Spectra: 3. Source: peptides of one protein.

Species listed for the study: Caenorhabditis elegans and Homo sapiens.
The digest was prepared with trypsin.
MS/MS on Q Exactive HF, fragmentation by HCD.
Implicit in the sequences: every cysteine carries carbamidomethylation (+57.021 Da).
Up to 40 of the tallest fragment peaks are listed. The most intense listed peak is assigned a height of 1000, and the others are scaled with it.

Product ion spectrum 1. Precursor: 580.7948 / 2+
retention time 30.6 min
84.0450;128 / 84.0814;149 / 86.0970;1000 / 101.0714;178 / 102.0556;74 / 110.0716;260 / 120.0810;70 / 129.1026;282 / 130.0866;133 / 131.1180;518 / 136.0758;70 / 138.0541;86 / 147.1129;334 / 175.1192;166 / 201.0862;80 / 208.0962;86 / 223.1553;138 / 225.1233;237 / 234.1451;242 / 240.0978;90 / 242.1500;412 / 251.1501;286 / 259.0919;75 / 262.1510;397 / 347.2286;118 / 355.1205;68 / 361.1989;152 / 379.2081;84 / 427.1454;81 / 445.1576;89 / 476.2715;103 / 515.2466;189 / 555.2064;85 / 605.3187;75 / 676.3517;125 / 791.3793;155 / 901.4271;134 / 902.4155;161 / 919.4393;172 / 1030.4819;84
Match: LQQDAEEISK [confident]
Identified fragments:
84.0450;128 <immonium E-H2O> / 84.0814;149 <immonium K-NH3> / 86.0970;1000 <immonium L/I> / 101.0714;178 <immonium Q> / 102.0556;74 <immonium E> / 110.0716;260 <?> / 120.0810;70 <?> / 129.1026;282 <y1-H2O> / 130.0866;133 <y1-NH3> / 131.1180;518 <?> / 136.0758;70 <?> / 138.0541;86 <?> / 147.1129;334 <y1> / 175.1192;166 <?> / 201.0862;80 <int. AE> / 208.0962;86 <?> / 223.1553;138 <?> / 225.1233;237 <b2-NH3> / 234.1451;242 <y2> / 240.0978;90 <?> / 242.1500;412 <b2> / 251.1501;286 <?> / 259.0919;75 <int. EE> / 262.1510;397 <?> / 347.2286;118 <y3> / 355.1205;68 <?> / 361.1989;152 <?> / 379.2081;84 <?> / 427.1454;81 <?> / 445.1576;89 <int. DAEE> / 476.2715;103 <y4> / 515.2466;189 <y9-H2O++> / 555.2064;85 <?> / 605.3187;75 <y5> / 676.3517;125 <y6> / 791.3793;155 <y7> / 901.4271;134 <y8-H2O> / 902.4155;161 <y8-NH3> / 919.4393;172 <y8> / 1030.4819;84 <?>

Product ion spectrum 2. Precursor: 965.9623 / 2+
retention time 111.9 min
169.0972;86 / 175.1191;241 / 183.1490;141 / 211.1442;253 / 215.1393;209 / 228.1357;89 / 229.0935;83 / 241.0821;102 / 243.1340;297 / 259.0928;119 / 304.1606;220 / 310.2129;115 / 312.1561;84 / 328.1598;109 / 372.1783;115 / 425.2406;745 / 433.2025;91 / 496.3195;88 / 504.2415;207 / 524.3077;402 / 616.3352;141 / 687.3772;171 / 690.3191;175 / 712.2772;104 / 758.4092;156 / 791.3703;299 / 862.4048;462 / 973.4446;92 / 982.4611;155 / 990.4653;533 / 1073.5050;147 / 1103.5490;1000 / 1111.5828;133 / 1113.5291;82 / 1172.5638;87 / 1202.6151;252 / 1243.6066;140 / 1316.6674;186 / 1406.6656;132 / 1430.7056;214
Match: LEEENNVLQATWAEER [confident]
Identified fragments:
169.0972;86 <?> / 175.1191;241 <y1> / 183.1490;141 <?> / 211.1442;253 <?> / 215.1393;209 <a2> / 228.1357;89 <?> / 229.0935;83 <int. NN> / 241.0821;102 <int. EE-H2O> / 243.1340;297 <b2> / 259.0928;119 <int. EE> / 304.1606;220 <y2> / 310.2129;115 <?> / 312.1561;84 <?> / 328.1598;109 <int. NNV> / 372.1783;115 <b3> / 425.2406;745 <?> / 433.2025;91 <y3> / 496.3195;88 <?> / 504.2415;207 <y4> / 524.3077;402 <?> / 616.3352;141 <?> / 687.3772;171 <?> / 690.3191;175 <y5> / 712.2772;104 <b6-NH3> / 758.4092;156 <?> / 791.3703;299 <y6> / 862.4048;462 <y7> / 973.4446;92 <y8-NH3> / 982.4611;155 <?> / 990.4653;533 <y8> / 1073.5050;147 <?> / 1103.5490;1000 <y9> / 1111.5828;133 <?> / 1113.5291;82 <?> / 1172.5638;87 <?> / 1202.6151;252 <y10> / 1243.6066;140 <?> / 1316.6674;186 <y11> / 1406.6656;132 <?> / 1430.7056;214 <y12>

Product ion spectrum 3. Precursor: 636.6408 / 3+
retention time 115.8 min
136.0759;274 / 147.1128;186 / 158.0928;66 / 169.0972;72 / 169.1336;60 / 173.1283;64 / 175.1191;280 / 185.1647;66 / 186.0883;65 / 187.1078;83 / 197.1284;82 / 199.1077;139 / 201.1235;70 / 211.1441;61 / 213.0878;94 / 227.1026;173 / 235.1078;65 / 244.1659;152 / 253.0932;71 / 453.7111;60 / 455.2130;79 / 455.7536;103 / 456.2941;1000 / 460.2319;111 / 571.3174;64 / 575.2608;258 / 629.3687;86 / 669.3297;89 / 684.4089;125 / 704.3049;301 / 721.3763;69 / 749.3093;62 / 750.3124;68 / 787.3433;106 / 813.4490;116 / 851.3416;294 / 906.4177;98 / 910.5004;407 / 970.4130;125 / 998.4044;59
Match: RTAMDEM(ox)FPELDPAIR [confident]
Identified fragments:
136.0759;274 <?> / 147.1128;186 <?> / 158.0928;66 <y1-NH3> / 169.0972;72 <int. PA> / 169.1336;60 <?> / 173.1283;64 <?> / 175.1191;280 <y1> / 185.1647;66 <?> / 186.0883;65 <?> / 187.1078;83 <?> / 197.1284;82 <?> / 199.1077;139 <int. PE-CO> / 201.1235;70 <?> / 211.1441;61 <?> / 213.0878;94 <int. DP> / 227.1026;173 <int. PE> / 235.1078;65 <?> / 244.1659;152 <?> / 253.0932;71 <?> / 453.7111;60 <?> / 455.2130;79 <int. PELD> / 455.7536;103 <y8++> / 456.2941;1000 <y4> / 460.2319;111 <b4> / 571.3174;64 <y5> / 575.2608;258 <b5> / 629.3687;86 <?> / 669.3297;89 <?> / 684.4089;125 <y6> / 704.3049;301 <b6> / 721.3763;69 <?> / 749.3093;62 <?> / 750.3124;68 <?> / 787.3433;106 <b7-CH4SO> / 813.4490;116 <y7> / 851.3416;294 <b7> / 906.4177;98 <?> / 910.5004;407 <y8> / 970.4130;125 <a8> / 998.4044;59 <b8>

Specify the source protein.
Dynein regulatory complex subunit 4 (CELE_Y18D10A.11, Q9XW20, Caenorhabditis elegans).

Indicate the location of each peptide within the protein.
LQQDAEEISK (34-43), LEEENNVLQATWAEER (146-161), RTAMDEMFPELDPAIR (201-216).

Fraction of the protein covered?
covered=42; length=248 residues; coverage=17%